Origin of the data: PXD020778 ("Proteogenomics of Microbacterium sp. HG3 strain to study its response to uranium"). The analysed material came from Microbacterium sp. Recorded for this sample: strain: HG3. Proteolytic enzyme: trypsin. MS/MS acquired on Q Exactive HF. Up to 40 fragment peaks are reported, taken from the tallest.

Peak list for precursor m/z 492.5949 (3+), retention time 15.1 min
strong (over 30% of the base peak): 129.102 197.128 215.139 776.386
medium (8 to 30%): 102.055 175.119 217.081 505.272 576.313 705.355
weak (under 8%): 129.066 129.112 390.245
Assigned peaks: y1+ +R at 175.12 | y3+ +SK at 390.25 | y4+ +D at 505.27 | y5+ +A at 576.31 | y6+ +E at 705.36 | y7+ +A at 776.39 | a1+ at 102.06 | a2+ at 215.14 | internal-TD at 217.08 | imm R at 129.11
Top hit: ELTDLKAEADSKR (prob. 0.99)
PTMs: none
Chemical formula: C61H106N18O24
Share of listed intensity explained: 55%
Cleavages seen: 6 of 12
Precursor neutral mass: 1474.763 Da